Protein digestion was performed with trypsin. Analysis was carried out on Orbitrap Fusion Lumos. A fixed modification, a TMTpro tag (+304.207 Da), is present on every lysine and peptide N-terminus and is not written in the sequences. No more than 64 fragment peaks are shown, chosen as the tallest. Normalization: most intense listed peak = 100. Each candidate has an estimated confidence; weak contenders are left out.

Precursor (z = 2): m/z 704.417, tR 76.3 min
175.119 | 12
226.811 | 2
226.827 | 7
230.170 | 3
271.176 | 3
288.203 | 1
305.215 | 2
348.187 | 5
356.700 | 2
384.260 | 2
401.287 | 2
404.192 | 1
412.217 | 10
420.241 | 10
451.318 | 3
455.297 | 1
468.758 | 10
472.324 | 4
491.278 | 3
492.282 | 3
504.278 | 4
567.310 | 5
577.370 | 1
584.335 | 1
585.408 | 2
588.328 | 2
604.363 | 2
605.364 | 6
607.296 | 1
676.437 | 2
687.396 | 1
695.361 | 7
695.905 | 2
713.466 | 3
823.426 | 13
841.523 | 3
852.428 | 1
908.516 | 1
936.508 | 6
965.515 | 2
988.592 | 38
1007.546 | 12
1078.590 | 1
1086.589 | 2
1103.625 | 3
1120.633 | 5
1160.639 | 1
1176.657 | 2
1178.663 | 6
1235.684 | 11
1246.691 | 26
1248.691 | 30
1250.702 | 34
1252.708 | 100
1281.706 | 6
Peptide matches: {"DFQQLALIR": "99%"}
Modifications: only the fixed ones; Molecular formula: C58[13C]7H107N15[15N]2O17; Monoisotopic mass: 1406.8206 Da; Matched intensity: 32%; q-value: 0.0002; Measured neutral mass: 1406.819 Da; Order not shown by the fragments: none
Matched peaks:
175.119 → y1
271.176 → y2-NH3
288.203 → y2
305.215 → whole tag
384.260 → y3-NH3
401.287 → y3
404.192 → internal-FQQ
420.241 → b1
455.297 → y4-NH3
472.324 → y4
567.310 → b2
585.408 → y5
695.361 → b3
695.905 → precursor-NH3(2+)
713.466 → y6
823.426 → b4
841.523 → y7
908.516 → a5
936.508 → b5
988.592 → y8
1007.546 → b6
1120.633 → b7